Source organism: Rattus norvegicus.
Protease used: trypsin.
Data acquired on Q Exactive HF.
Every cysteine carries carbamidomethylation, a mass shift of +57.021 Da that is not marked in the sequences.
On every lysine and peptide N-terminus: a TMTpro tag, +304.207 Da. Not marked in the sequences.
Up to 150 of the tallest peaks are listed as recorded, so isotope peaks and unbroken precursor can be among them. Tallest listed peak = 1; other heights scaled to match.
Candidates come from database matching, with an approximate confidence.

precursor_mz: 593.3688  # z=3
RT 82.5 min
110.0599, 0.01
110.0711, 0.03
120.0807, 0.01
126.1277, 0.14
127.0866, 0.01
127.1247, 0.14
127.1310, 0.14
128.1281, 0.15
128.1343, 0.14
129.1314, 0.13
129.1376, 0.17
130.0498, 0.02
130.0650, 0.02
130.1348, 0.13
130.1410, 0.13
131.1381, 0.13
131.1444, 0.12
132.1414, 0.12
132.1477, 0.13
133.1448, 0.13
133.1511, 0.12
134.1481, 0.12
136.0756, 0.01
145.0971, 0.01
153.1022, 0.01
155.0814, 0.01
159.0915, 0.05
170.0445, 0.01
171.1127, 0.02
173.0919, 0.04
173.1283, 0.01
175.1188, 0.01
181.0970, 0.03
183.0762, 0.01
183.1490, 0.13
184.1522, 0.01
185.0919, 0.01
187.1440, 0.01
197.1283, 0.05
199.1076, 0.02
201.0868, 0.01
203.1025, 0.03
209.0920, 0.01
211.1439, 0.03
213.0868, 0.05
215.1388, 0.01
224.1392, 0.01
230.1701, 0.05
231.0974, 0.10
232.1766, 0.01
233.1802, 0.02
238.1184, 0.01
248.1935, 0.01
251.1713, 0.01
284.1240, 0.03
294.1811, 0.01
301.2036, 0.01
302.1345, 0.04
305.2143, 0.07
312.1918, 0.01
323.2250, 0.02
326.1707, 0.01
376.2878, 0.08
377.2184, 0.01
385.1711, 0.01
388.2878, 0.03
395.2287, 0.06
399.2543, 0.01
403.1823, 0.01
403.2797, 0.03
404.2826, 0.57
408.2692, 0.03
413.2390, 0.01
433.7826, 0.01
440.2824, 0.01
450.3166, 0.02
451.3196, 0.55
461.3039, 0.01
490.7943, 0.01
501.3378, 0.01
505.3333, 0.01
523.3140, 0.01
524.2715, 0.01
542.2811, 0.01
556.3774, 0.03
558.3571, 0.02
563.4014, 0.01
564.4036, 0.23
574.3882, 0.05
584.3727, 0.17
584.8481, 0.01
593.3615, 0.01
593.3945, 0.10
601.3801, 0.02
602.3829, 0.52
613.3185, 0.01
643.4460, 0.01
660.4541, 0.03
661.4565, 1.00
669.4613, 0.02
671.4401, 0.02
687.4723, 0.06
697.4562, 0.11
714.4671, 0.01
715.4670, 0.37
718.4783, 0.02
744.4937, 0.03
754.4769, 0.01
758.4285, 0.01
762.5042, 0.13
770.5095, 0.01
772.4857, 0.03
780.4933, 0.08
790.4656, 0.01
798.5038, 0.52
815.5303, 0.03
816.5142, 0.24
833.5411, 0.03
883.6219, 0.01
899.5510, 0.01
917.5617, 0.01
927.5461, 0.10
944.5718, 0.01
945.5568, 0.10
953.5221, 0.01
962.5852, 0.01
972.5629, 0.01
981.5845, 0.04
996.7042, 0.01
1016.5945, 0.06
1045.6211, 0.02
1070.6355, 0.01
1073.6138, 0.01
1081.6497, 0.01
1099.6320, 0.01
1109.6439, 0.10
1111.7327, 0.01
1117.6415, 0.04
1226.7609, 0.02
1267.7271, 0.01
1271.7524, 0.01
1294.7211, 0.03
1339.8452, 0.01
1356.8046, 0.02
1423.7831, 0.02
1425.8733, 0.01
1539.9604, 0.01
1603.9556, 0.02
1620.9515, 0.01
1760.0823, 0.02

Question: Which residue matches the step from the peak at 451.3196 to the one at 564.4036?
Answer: Between the peaks lies a gap of 113.0840, matching leucine or isoleucine (L/I), for which the residue mass is 113.0841.

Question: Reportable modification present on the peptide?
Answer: The answer is no.

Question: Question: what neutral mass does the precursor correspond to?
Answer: 1777.085 Da, obtained as 3 × (m/z − 1.00728).

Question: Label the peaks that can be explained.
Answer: y1 at 451.32, y2 at 564.40, y3 at 661.46, y4 at 762.50, y5 at 833.54, y6 at 962.59, b1 at 404.28, b2 at 501.34, b3 at 602.38, b4 at 715.47, b5 at 816.51, b6 at 945.56, b7 at 1016.59, b8 at 1117.64, y3-H2O at 643.45, y4-H2O at 744.49, y5-H2O at 815.53, y5-H2O^2 at 408.27, y6-H2O at 944.57, y7-H2O at 1045.62, y7-H2O^2 at 523.31, y10-H2O at 1356.80, b3-H2O at 584.37, b4-H2O at 697.46, b5-H2O at 798.50, b6-H2O at 927.55, b8-H2O at 1099.63, a1 at 376.29, a3 at 574.39, a4 at 687.47, a6 at 917.56, internal AT-CO at 145.10, internal AT-H2O at 155.08, internal PT-CO at 171.11, internal AT at 173.09, internal PT-H2O at 181.10, internal EA-H2O at 183.08, internal PI-CO at 183.15, internal TI-CO at 187.14, internal TI-H2O at 197.13, internal PT at 199.11, internal EA at 201.09, internal TE-CO at 203.10, internal PI at 211.14, internal TE-H2O at 213.09, internal TI at 215.14, internal TE at 231.10, internal TEA-H2O at 284.12, internal PTI-H2O at 294.18, internal TEA at 302.13, internal PTI at 312.19, internal TEAT at 403.18, internal PTIT at 413.24, internal PTITE at 542.28, internal PTITEA at 613.32, intact tag at 305.21, reporter ion at 126.13, reporter ion at 127.12, reporter ion at 127.13, reporter ion at 128.13, reporter ion at 128.13, reporter ion at 129.13, reporter ion at 129.14, reporter ion at 130.13, reporter ion at 130.14, reporter ion at 131.14, reporter ion at 131.14, reporter ion at 132.14, reporter ion at 132.15, reporter ion at 133.14, reporter ion at 133.15, reporter ion at 134.15, internal PI-CO iso1 at 184.15

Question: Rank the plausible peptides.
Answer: VPTITEATPIK (99%)

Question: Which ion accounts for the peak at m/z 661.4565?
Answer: At m/z 661.4565 the ion is y3, which denotes the last 3 residues (PIK), charge 1+.